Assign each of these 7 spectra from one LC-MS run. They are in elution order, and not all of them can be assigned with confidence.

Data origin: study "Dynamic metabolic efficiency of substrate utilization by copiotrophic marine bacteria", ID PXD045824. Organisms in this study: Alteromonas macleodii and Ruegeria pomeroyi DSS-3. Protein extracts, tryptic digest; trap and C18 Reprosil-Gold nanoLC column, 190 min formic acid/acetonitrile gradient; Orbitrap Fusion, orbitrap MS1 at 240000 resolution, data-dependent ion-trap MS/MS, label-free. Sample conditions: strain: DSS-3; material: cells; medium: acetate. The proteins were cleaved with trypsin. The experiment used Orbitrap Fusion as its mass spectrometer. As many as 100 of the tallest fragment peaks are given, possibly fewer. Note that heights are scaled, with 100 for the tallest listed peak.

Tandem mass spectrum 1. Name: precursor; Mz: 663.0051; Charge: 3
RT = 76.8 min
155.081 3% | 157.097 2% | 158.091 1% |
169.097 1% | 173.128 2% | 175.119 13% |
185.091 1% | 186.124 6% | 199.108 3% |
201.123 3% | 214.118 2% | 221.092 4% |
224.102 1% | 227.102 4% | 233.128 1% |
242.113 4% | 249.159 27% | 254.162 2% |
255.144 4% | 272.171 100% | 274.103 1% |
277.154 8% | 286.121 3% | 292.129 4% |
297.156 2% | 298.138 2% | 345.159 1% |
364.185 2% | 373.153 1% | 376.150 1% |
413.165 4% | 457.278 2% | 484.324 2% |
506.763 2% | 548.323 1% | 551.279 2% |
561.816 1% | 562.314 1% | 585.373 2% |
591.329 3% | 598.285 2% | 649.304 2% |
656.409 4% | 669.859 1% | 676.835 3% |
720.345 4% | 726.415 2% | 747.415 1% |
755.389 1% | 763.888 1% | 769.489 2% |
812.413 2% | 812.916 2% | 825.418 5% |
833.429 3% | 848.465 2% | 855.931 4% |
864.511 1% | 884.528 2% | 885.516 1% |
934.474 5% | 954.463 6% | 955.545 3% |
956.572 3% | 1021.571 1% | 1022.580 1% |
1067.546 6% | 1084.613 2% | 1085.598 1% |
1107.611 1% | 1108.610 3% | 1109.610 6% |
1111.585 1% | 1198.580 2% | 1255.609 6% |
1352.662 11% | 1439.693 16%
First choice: YISPGMIEARPGAVTGDPR
Probability: 90%
Marked peaks: y1 +R = 175.119, y2 +P = 272.171, y13^2 = 669.859, y15^2 +GM = 763.888, y16^2 +P = 812.413, y17^2 +S = 855.931, b2 +YI = 277.154, b3 +S = 364.185, b6 +PGM = 649.304, y1-NH3 = 158.091, y2-H2O = 254.162, y2-NH3 = 255.144, b11-NH3 = 1198.580, b12-NH3 = 1255.609, a2 = 249.159, internal PG = 155.081, internal SP-CO = 157.097, internal IS-CO = 173.128, internal SP = 185.091, internal IS = 201.123, internal SPG-H2O = 224.102, internal SPG = 242.113, internal TGD = 274.103, internal PGM = 286.121, internal SPGM = 373.153, y16^2 13C = 812.916

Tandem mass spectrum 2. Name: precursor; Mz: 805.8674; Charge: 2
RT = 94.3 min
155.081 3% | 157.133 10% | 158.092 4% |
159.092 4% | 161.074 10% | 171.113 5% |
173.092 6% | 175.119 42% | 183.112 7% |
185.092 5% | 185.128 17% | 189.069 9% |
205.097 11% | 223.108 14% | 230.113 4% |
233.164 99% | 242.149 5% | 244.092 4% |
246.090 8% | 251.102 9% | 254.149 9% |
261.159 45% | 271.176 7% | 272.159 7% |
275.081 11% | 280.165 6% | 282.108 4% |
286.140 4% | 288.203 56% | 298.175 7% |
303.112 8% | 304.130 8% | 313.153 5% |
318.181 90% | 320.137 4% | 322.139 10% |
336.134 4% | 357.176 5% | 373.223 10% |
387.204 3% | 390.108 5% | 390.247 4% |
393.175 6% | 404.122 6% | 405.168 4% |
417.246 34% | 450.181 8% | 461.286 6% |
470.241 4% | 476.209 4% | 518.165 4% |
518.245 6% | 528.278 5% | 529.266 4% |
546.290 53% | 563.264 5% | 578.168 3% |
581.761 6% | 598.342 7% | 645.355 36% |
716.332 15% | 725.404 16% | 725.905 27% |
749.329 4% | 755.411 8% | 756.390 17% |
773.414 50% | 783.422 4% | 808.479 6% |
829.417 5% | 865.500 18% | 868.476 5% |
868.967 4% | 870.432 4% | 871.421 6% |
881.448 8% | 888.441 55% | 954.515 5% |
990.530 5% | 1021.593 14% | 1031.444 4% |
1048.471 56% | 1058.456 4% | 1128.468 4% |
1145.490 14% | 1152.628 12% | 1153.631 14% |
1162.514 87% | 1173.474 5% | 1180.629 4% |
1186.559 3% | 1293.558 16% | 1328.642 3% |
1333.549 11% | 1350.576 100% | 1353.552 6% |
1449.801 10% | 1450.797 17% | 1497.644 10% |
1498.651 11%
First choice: IFGMNC(+57.02)DQVEEIR
Probability: 99%
Marked peaks: y1 +R = 175.119, y2 +I = 288.203, y3 +E = 417.246, y4 +E = 546.290, y5 +V = 645.355, y6 +Q = 773.414, y7 +D = 888.441, y8 +C(+57.02) = 1048.471, y9 +N = 1162.514, y9^2 = 581.761, y10 +M = 1293.558, y11 +G = 1350.576, y12 +F = 1497.644, y12^2 = 749.329, b2 +IF = 261.159, b3 +G = 318.181, b5 +MN = 563.264, y1-NH3 = 158.092, y2-NH3 = 271.176, y4-H2O = 528.278, y4-NH3 = 529.266, y6-H2O = 755.411, y6-NH3 = 756.390, y7-H2O = 870.432, y7-NH3 = 871.421, y8-NH3 = 1031.444, y9-NH3 = 1145.490, y11-NH3 = 1333.549, a2 = 233.164, internal GM-CO = 161.074, internal GM = 189.069, internal FG = 205.097, internal DQ = 244.092, internal MN = 246.090, internal NC(+57.02) = 275.081, internal GMN = 303.112, internal FGM = 336.134, internal QVE = 357.176, internal NC(+57.02)D = 390.108, internal C(+57.02)DQ = 404.122, internal FGMN = 450.181, internal NC(+57.02)DQ = 518.165, y12 13C = 1498.651
Likely interfering peptide: IASYATAGLDPSIMGVGPIHASRK, 3+, precursor 804.76. Ions: b2 = 185.128, b3 = 272.159, y3 = 390.247, y4 = 461.286, y5 = 598.342, y7 = 808.479, y8 = 865.500, y10 = 1021.593, y11 = 1152.628, y14 = 1449.801

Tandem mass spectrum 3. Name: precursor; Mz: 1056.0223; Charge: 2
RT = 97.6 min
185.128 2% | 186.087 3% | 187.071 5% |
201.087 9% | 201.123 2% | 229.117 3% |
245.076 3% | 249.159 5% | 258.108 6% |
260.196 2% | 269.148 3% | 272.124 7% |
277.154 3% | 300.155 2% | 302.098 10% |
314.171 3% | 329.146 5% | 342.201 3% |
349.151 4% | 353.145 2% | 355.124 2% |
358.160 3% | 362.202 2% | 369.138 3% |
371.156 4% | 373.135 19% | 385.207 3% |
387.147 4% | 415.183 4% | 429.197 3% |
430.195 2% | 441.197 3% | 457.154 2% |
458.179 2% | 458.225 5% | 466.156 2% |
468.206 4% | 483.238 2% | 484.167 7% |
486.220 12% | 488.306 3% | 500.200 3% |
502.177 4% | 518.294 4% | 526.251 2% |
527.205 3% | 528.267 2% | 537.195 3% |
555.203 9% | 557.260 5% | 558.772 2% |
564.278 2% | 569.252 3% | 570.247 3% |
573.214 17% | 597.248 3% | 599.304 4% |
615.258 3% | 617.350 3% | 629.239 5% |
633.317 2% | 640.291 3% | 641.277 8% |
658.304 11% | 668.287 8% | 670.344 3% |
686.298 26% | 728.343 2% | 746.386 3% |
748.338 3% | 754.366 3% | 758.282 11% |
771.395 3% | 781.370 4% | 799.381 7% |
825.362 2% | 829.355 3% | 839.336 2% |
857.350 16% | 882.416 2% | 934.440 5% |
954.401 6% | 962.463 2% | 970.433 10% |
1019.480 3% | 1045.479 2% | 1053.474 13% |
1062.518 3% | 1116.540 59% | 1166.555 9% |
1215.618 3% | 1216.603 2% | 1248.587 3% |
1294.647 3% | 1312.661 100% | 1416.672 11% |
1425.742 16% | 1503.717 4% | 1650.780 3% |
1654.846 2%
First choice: AEAGEDIIPVPGSEEEEVIK
Probability: 99%
Marked peaks: y2 +IK = 260.196, y4 +EV = 488.306, y5 +E = 617.350, y6 +E = 746.386, y8 +SE = 962.463, y9 +G = 1019.480, y10 +P = 1116.540, y10^2 = 558.772, y11 +V = 1215.618, y12 +P = 1312.661, y13 +I = 1425.742, b2 +AE = 201.087, b3 +A = 272.124, b4 +G = 329.146, b6 +ED = 573.214, b7 +I = 686.298, b8 +I = 799.381, y11-H2O^2 = 599.304, y12-H2O = 1294.647, b6-H2O = 555.203, b7-H2O = 668.287, b8-H2O = 781.370, a7 = 658.304, internal GE = 187.071, internal DI-CO = 201.123, internal DI = 229.117, internal ED = 245.076, internal EAG = 258.108, internal GED = 302.098, internal DII = 342.201, internal EDI = 358.160, internal PGSE = 371.156, internal AGED = 373.135, internal EAGE = 387.147, internal GEDI = 415.183, internal PGSEE = 500.200, internal PGSEEE = 629.239

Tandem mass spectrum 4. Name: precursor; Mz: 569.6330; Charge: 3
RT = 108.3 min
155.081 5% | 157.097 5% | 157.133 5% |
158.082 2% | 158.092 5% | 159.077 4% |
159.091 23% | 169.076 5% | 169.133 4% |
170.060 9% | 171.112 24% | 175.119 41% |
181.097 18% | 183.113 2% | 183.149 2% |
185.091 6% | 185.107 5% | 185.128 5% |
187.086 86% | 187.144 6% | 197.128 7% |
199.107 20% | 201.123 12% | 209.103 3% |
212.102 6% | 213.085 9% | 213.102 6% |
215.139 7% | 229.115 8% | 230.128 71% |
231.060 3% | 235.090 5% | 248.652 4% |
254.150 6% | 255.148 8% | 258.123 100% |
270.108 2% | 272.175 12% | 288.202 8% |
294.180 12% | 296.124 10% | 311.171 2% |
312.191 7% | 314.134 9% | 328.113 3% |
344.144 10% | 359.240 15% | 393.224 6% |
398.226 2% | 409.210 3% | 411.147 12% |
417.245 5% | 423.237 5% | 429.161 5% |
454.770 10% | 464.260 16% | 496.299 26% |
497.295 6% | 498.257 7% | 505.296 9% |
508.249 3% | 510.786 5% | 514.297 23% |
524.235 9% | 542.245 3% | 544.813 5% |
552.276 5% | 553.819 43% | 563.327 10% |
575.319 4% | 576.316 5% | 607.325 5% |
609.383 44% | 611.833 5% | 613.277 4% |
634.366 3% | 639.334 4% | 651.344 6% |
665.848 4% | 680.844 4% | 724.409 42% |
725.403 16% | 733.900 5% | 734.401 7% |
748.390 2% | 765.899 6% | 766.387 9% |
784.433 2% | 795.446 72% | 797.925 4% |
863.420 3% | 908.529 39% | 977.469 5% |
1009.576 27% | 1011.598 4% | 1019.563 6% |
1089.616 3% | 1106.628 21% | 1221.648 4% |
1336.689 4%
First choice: AWIDDPTLADLHALR
Probability: 99%
Marked peaks: y1 +R = 175.119, y2 +L = 288.202, y3 +A = 359.240, y4 +H = 496.299, y4^2 = 248.652, y5 +L = 609.383, y6 +D = 724.409, y7 +A = 795.446, y7^2 = 398.226, y8 +L = 908.529, y8^2 = 454.770, y9 +T = 1009.576, y9^2 = 505.296, y10 +P = 1106.628, y10^2 = 553.819, y11 +D = 1221.648, y12 +D = 1336.689, b2 +AW = 258.123, y1-NH3 = 158.092, y10-H2O^2 = 544.813, a2 = 230.128, internal LA-CO = 157.133, internal PT-CO = 171.112, internal PT-H2O = 181.097, internal DP-CO = 185.091, internal LA = 185.128, internal TL-CO = 187.144, internal TL-H2O = 197.128, internal PT = 199.107, internal HA = 209.103, internal DP = 213.085, internal TL = 215.139, internal DD = 231.060, internal PTL-H2O = 294.180, internal DPT-H2O = 296.124, internal PTL = 312.191, internal DPT = 314.134, internal DDP = 328.113, internal IDD = 344.144, internal DDPT = 429.161, internal PTLAD = 498.257, Imm-W = 159.091

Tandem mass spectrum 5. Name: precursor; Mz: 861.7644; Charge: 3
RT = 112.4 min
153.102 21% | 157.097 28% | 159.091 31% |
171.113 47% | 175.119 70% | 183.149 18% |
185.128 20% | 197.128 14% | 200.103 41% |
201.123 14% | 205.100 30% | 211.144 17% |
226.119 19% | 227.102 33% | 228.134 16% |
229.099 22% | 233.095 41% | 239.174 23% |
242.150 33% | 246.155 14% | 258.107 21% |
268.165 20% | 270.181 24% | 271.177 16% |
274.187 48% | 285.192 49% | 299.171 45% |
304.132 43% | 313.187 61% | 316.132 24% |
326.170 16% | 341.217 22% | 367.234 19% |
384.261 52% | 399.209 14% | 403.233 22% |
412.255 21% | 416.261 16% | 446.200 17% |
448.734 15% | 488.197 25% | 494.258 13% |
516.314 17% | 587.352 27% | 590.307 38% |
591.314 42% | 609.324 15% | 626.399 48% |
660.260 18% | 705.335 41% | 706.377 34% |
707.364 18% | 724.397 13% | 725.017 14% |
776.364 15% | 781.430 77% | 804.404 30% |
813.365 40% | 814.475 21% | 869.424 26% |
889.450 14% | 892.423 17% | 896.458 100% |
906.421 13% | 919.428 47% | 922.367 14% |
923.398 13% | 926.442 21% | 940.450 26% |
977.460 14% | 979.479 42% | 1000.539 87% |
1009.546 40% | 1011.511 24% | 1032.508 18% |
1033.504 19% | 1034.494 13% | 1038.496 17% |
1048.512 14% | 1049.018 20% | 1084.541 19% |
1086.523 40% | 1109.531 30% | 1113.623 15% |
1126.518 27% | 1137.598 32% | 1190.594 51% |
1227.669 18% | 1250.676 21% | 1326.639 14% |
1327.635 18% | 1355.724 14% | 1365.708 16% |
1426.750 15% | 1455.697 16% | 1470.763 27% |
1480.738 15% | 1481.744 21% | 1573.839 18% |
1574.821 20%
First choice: TMALAAENGVGIGAHPGFPDLQGFGR
Probability: 90%
Marked peaks: y1 +R = 175.119, y8 = 889.450, y11 +PGF = 1190.594, y14 +GAH = 1455.697, y21^2 = 1048.512, b2 +TM = 233.095, b3 +A = 304.132, y16-H2O^2 = 804.404, b4-H2O = 399.209, b10-H2O = 940.450, a2 = 205.100, y21^2 13C = 1049.018

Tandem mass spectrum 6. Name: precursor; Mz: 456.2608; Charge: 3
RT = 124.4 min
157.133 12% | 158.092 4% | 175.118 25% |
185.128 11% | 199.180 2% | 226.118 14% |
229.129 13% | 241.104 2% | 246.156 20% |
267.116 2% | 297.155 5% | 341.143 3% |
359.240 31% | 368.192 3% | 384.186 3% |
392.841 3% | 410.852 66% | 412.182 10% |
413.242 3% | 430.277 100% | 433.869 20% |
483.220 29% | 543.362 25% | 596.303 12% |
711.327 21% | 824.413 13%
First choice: DPQAALDLLALAR
Probability: 80%
Alternative assignments: DPQAALDILALAR - 20%
The I/L forms fit the peaks equally well.
Marked peaks (first sequence): y1 +R = 175.118, y2 +A = 246.156, y3 +L = 359.240, y4 +A = 430.277, y5 +L = 543.362, b3 +DPQ = 341.143, b4 +A = 412.182, b5 +A = 483.220, b6 +L = 596.303, b7 +D = 711.327, b8 +L = 824.413, y1-NH3 = 158.092, y2-NH3 = 229.129, a4 = 384.186, internal AL-CO = 157.133, internal AL = 185.128, internal PQ = 226.118, internal PQA = 297.155, internal PQAA = 368.192, internal ALDL = 413.242

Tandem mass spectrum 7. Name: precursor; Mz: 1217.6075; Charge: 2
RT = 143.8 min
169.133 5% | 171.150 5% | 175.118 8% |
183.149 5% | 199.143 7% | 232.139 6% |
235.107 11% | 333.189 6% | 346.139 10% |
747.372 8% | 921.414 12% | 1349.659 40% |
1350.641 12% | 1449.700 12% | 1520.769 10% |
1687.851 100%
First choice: VVESFGQPAAVSLIDC(+57.02)WLETGR
Probability: 90%
Marked peaks: y1 +R = 175.118, y2 +G = 232.139, y3 +T = 333.189, y7 = 921.414, y11 = 1349.659, y15 = 1687.851, b2 +VV = 199.143, b7 = 747.372, a2 = 171.150, internal SF = 235.107